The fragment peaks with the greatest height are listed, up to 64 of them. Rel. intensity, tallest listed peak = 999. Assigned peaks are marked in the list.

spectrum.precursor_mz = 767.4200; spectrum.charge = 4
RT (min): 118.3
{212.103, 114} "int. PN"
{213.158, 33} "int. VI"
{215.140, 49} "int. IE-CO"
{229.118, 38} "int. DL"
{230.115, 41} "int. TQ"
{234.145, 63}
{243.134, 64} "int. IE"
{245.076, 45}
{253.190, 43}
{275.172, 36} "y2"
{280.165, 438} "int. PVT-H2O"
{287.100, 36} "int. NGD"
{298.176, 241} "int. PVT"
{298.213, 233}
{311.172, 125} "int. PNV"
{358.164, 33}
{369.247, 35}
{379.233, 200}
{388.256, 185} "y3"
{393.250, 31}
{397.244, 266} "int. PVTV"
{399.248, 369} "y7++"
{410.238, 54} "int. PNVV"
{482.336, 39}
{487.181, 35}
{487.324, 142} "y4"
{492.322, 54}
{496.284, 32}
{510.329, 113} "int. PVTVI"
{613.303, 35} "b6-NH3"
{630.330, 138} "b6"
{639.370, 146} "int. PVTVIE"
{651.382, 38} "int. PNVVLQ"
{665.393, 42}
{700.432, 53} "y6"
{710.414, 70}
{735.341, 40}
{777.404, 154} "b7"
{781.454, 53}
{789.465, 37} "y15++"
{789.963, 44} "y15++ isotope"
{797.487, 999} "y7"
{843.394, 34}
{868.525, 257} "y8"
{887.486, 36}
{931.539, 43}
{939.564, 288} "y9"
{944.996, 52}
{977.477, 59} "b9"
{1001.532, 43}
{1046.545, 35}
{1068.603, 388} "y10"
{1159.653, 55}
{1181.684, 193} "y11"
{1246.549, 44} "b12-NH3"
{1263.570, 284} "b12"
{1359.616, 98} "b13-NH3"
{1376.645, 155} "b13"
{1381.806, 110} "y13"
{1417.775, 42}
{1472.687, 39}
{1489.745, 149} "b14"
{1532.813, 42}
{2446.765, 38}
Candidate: IGMTQVFAENGDLIPVTVIEAAPNVVLQK [99%]
PTMs: none
Formula: C138H228N34O42S
Calculated monoisotopic mass: 3065.6471 Da
Mass error: +1.2 ppm
Backbone bonds with an ion: 16 of 28
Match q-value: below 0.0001
Protein match: Large ribosomal subunit protein uL3 (rplC, P42920)
Position in protein: 10-38
Measured neutral mass: 3065.651 Da
Residues the ladder does not order: I1-V6, A8-E9, N10-D12, P15-V16, T17-V18, N24-V25, Q28-K29

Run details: Organisms in this study: Escherichia coli and Bacillus subtilis subsp. subtilis 6051-HGW. Sample conditions: strain: ATCC 6051; material: cells; medium: Bacillus minimal medium with glucose; treatment: glucose-2-13C labeling; dose: 0% 13C2 glucose (natural abundance). Digestion protease: trypsin. The instrument was Q Exactive Plus, and the fragmentation method was HCD.